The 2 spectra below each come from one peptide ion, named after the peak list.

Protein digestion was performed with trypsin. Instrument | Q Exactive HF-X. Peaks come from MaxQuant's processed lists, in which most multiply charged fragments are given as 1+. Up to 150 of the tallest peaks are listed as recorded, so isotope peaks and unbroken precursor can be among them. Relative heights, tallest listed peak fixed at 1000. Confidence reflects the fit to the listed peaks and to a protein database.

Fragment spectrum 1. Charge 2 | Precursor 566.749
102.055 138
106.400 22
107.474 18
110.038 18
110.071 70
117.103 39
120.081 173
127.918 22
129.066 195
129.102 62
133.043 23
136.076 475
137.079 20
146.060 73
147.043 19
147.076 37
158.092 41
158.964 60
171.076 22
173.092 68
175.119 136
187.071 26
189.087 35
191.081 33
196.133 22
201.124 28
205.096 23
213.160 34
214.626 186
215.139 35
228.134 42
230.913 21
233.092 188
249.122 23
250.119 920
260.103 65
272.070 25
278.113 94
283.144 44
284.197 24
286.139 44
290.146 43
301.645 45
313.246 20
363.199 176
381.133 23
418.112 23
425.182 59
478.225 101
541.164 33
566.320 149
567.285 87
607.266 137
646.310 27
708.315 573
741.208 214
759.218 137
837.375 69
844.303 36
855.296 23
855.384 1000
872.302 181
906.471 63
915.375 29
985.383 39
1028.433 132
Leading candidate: NYFTEDTSR [0.95]
Bond coverage: 6 of 8 | Precursor neutral mass: 1131.483 Da
Assignments: 102.06 [imm(E)], 120.08 [imm(F)], 136.08 [imm(Y)], 137.08 [imm(Y) iso1], 158.09 [y1-NH3], 171.08 [int. TS-H2O], 175.12 [y1], 189.09 [int. TS], 249.12 [int. FT], 250.12 [a2], 260.10 [b2-H2O], 278.11 [b2], 363.20 [y3], 425.18 [b3], 478.23 [y4], 607.27 [y5], 708.32 [y6], 837.38 [y7-H2O], 855.38 [y7]

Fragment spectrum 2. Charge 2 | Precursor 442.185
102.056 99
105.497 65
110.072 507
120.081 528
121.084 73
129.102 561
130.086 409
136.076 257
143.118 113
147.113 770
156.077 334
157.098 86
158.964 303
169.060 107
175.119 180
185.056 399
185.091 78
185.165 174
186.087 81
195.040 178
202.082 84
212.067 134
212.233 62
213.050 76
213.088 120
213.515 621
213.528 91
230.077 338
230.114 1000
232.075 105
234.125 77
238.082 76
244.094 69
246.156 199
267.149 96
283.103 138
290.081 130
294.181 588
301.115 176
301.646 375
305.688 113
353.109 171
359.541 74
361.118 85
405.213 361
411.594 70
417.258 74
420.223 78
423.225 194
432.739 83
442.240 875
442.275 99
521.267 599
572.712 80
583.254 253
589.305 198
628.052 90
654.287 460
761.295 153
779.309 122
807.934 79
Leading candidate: DNAC[+57.0215]EFK [0.85]
Bond coverage: 5 of 6 | Precursor neutral mass: 882.355 Da
Assignments: 102.06 [imm(E)], 120.08 [imm(F)], 121.08 [imm(F) iso1], 129.10 [y1-H2O], 130.09 [y1-NH3], 147.11 [y1], 202.08 [a2], 212.07 [b2-H2O], 213.05 [b2-NH3], 230.08 [b2], 283.10 [b3-H2O], 294.18 [y2], 301.12 [b3], 361.12 [int. AC[+57.0215]E], 405.21 [y3-H2O], 423.23 [y3], 583.25 [y4], 654.29 [y5]